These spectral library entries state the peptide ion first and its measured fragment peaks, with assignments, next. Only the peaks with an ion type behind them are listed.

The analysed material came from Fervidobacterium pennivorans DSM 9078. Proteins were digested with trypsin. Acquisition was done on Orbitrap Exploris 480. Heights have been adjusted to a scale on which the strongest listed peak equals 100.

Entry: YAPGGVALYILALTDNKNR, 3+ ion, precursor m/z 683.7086
136.076/100 Imm-Y
931.493/77 y8
214.119/73 int(GGV)
1044.579/65 y9
207.113/61 a2
860.462/61 y7
747.377/56 y6
606.009/41 y17+++ iso1
859.487/31 y16++
311.171/31 int(PGGV)
1320.728/30 y11
1157.667/30 y10
495.293/29 int(PGGVAL)
212.103/27 int(PGG)
382.208/26 int(PGGVA)
605.674/24 y17+++
531.303/22 y4
235.108/21 b2
752.925/21 y13++
646.329/19 y5
908.009/14 y17++
660.870/13 y11++
717.409/13 y12++
466.253/13 y8++
175.119/12 y1
744.407/12 y13-NH3++
522.791/11 y9++
374.193/11 y6++
348.193/10 int(ALY)
843.428/9 y7-NH3
1433.797/9 y12
289.162/9 y2
461.278/8 int(ALYI)
Conf.: near certain, 99%

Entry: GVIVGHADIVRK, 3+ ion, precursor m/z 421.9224
129.102/100 a2
448.259/30 y8++
701.430/29 y6
497.793/28 y9++
419.748/21 y7++
895.511/21 y8
185.165/19 int(VI-CO)
157.097/17 b2
195.088/16 int(GH)
554.335/14 y10++
630.393/12 y5
515.367/8 y4
167.093/7 int(GH-CO)
147.113/6 y1
294.155/6 int(VGH)
270.181/5 b3
213.160/4 int(VI)
130.087/4 y1-NH3
266.125/3 int(GHA)
209.104/3 int(HA)
838.491/3 y7
402.283/2 y3
411.238/2 y7-NH3++
303.213/2 y2
365.191/2 int(VGHA)
994.579/2 y9
407.240/2 int(IVGH)
481.281/2 b10++
439.750/1 y8-NH3++
878.485/1 y8-NH3
684.410/1 y6-NH3
181.108/1 int(HA-CO)
381.149/1 int(GHAD)
Conf.: near certain, 99%